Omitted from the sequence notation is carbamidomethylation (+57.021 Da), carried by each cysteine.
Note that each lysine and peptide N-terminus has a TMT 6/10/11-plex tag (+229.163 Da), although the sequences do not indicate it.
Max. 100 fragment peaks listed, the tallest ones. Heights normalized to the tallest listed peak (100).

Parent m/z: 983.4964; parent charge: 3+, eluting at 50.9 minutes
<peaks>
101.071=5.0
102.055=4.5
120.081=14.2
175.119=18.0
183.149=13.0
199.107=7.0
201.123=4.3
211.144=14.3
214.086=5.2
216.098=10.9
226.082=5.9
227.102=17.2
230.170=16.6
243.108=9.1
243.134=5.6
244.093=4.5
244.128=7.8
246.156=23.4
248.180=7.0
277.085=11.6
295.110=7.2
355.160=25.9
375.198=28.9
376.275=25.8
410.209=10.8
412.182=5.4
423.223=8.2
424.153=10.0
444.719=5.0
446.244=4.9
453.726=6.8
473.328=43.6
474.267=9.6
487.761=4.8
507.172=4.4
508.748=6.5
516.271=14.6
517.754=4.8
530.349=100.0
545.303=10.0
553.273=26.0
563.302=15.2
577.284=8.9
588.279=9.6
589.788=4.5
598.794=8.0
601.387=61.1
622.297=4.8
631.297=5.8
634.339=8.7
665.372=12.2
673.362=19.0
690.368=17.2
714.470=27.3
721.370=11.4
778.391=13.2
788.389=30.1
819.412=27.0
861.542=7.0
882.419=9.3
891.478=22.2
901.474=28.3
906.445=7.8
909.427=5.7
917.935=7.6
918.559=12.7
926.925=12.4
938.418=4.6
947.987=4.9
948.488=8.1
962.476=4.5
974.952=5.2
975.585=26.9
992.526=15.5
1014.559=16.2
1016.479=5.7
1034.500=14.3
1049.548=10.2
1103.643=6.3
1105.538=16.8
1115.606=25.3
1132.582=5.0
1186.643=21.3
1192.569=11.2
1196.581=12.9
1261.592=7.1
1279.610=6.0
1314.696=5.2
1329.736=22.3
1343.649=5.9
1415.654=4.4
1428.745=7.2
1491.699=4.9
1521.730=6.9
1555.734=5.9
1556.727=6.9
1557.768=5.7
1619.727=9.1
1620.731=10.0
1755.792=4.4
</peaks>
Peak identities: {"376.275": "y1 +K", "473.328": "y2 +P", "530.349": "y3 +G", "601.387": "y4 +A", "714.470": "y5 +L", "861.542": "y6 +F", "918.559": "y7 +G", "975.585": "y8 +G", "1103.643": "y9 +Q", "1329.736": "y11 +PE", "665.372": "y11^2+", "563.302": "b3 +AFD", "634.339": "b4 +A", "721.370": "b5 +S", "778.391": "b6 +G", "891.478": "b7 +L", "992.526": "b8 +T", "1049.548": "b9 +G", "1196.581": "b10 +M[Oxidation]", "1343.649": "b11 +F", "1619.727": "b13 +M[Oxidation]E", "1105.538": "y19-H2O^2+", "1132.582": "b10-CH4SO", "1555.734": "b13-CH4SO", "216.098": "internal ASG", "243.108": "internal QGG", "355.160": "internal PEQ", "412.182": "internal PEQG", "424.153": "internal FM[Oxidation]E", "101.071": "immonium Q", "102.055": "immonium E", "120.081": "immonium F", "230.170": "whole tag", "1556.727": "b13-CH4SO M+1", "1620.731": "b13 M+1"}
Call: AFDASGLTGM[Oxidation]FM[Oxidation]EPEQGGFLAGPK
Est. probability: 99%
Modified residues: oxidation on M10 and oxidation on M12 | Formula: C126[13C]8H204N28[15N]2O40S2 | Monoisotopic mass: 2947.4502 Da

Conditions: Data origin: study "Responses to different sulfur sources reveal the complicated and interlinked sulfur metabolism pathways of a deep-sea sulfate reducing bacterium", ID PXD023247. Sample from Oceanidesulfovibrio marinus. Sample conditions: run type: fraction series; strain: CS1; material: cells. Digested with trypsin. The instrument was Q Exactive Plus, and the fragmentation method was HCD.